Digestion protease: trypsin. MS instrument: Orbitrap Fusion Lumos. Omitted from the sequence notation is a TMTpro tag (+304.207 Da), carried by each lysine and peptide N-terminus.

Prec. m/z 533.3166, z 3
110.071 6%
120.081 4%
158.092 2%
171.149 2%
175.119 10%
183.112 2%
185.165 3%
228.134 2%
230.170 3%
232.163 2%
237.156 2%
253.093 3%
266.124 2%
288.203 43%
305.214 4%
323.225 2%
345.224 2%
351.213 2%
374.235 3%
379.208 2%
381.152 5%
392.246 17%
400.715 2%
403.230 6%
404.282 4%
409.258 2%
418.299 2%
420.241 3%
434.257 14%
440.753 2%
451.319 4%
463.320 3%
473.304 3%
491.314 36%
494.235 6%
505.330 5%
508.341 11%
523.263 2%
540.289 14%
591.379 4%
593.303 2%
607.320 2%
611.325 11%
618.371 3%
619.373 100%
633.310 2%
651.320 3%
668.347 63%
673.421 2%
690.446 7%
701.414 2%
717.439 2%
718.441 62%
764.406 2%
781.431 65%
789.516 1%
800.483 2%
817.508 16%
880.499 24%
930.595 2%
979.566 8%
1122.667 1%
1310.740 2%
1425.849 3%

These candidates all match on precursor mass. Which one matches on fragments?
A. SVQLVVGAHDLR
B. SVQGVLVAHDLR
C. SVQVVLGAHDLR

The peptide is SVQVVLGAHDLR (C). b and y ions matched in the spectrum: 12 for A, 10 for B and 17 for C.

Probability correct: 0.99
Fragment matches:
110.071 imm(H)
158.092 y1-NH3
175.119 y1
228.134 int VQ
253.093 int HD
266.124 int GAH
288.203 y2
305.214 intact tag
379.208 int LGAH
381.152 int GAHD
392.246 b1
403.230 y3
440.753 y8(2+)
463.320 a2
473.304 b2-H2O
491.314 b2
523.263 y4-NH3
540.289 y4
591.379 a3
611.325 y5
619.373 b3
651.320 y6-NH3
668.347 y6
690.446 a4
701.414 b4-NH3
718.441 b4
764.406 y7-NH3
781.431 y7
789.516 a5
800.483 b5-NH3
817.508 b5
880.499 y8
930.595 b6
979.566 y9
1310.740 b10